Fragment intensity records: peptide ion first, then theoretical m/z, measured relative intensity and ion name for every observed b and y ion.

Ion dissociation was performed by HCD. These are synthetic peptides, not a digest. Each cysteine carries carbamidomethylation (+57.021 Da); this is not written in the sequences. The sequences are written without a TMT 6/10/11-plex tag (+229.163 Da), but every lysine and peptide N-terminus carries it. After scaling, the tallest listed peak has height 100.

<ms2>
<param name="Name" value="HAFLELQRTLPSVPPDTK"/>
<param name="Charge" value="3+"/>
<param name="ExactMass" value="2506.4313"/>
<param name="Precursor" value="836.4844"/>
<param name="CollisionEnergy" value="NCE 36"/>
<mz_array>345.205 367.229 376.276 393.732 414.234 438.266 477.323 585.335 592.350 612.856 663.380 689.403 698.419 719.922 720.425 768.448 784.454 786.456 811.964 827.461 840.996 885.524 905.517 940.545 972.556 1016.065 1035.594 1066.589 1068.604 1069.609 1071.112 1721.990</mz_array>
<intensity_array>39 29 94 28 8 18 71 10 18 11 14 26 15 8 12 10 7 100 17 42 11 8 10 11 7 15 15 7 10 24 22 6</intensity_array>
<annotation>"y4++" "b1" "y1" "y5++" "b5++" "b2" "y2" "b3" "y3" "b8++" "b9++" "y4" "b4" "b10++" "y11++" "b11++" "y12++" "y5" "b12++" "b5" "y13++" "y6" "y14++" "b6" "y7" "b16++" "y16++" "b17++" "b7" "y8" "y17++" "b13"</annotation>
</ms2>

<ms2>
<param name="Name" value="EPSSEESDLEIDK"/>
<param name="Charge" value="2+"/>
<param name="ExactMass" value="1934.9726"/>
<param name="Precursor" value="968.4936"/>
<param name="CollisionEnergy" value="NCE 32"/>
<mz_array>359.213 376.276 456.266 491.303 543.298 604.387 630.330 733.429 759.372 789.391 846.513 888.415 961.540 975.447 1048.572 1090.474 1177.615 1203.558 1332.600 1393.690 1445.684 1560.711 1577.774</mz_array>
<intensity_array>100 86 4 18 5 18 5 9 6 13 21 7 5 3 7 15 4 3 5 1 1 4 7</intensity_array>
<annotation>"b1" "y1" "b2" "y2" "b3" "y3" "b4" "y4" "b5" "y12++" "y5" "b6" "y6" "b7" "y7" "b8" "y8" "b9" "b10" "y10" "b11" "b12" "y12"</annotation>
</ms2>

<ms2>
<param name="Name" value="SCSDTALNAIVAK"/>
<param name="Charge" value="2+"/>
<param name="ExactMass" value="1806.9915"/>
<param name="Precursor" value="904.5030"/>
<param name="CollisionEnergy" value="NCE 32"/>
<mz_array>317.202 376.276 447.313 477.233 546.381 564.265 659.465 679.292 730.502 780.340 844.545 851.377 957.629 964.461 1028.667 1078.504 1129.714 1149.541 1262.625 1331.773 1361.693 1432.730 1491.804</mz_array>
<intensity_array>21 100 84 14 66 7 26 85 26 26 31 49 19 39 15 44 43 68 50 7 34 20 7</intensity_array>
<annotation>"b1" "y1" "y2" "b2" "y3" "b3" "y4" "b4" "y5" "b5" "y6" "b6" "y7" "b7" "y8" "b8" "y9" "b9" "b10" "y11" "b11" "b12" "y12"</annotation>
</ms2>

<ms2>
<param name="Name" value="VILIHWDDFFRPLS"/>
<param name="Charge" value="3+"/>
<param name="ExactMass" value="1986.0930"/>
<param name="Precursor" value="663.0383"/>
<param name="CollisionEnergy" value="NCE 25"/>
<mz_array>110.071 316.187 403.279 472.288 496.318 553.832 555.407 591.783 611.345 619.356 660.312 668.491 684.879 758.414 766.425 805.550 836.464 881.452 996.479 1182.558</mz_array>
<intensity_array>28 9 100 6 33 32 17 8 35 13 40 72 13 8 13 18 12 18 40 34</intensity_array>
<annotation>"immonium H" "y3" "b5++" "y4" "b6++" "b7++" "b3" "y9++" "b8++" "y5" "y10++" "b4" "b9++" "b10++" "y6" "b5" "b11++" "y7" "y8" "y9"</annotation>
</ms2>